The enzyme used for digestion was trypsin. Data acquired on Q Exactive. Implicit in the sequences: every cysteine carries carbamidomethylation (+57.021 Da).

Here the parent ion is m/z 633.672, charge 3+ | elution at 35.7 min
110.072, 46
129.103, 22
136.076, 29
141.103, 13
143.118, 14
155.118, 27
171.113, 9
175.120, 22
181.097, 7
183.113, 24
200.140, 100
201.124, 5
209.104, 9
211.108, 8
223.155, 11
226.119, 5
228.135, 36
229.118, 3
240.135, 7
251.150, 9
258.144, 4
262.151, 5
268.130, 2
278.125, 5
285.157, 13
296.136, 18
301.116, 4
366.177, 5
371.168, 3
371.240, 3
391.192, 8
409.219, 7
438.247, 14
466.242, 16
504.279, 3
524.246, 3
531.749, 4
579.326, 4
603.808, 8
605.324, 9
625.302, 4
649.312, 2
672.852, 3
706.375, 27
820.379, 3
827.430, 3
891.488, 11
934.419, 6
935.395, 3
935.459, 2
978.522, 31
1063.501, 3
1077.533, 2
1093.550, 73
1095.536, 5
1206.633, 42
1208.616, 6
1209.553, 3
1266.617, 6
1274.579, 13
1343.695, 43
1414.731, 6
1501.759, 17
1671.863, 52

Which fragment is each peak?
{"y1": 175.12, "y3": 391.19, "y4": 504.28, "y5": 605.32, "y6": 706.38, "y8": 891.49, "y9": 978.52, "y10": 1093.55, "y11": 1206.63, "y12": 1343.70, "y13": 1414.73, "y14": 1501.76, "y16": 1671.86, "b2": 228.14, "b3": 285.16, "y16-18^2": 827.43, "b2-17": 211.11, "b3-17": 268.13, "a2": 200.14, "int(IG-28)": 143.12, "int(IG)": 171.11, "int(IS-18)": 183.11, "int(IS)": 201.12, "int(AH)": 209.10, "int(HI-28)": 223.16, "int(ID)": 229.12, "int(GIS-18)": 240.14, "int(HI)": 251.15, "int(GIS)": 258.14, "int(SAH-18)": 278.13, "int(SAH)": 296.14, "int(HID)": 366.18, "int(ISAH)": 409.22, "H immonium": 110.07}

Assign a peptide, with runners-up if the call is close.
NIGISAHIDSGKTTLSER
Confidence in the match: very high, 99%

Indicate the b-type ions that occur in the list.
b2 and b3.

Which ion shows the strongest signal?
The ion observed at m/z 200.140 is a2. It represents the first 2 residues (NI), charge 1+, minus CO.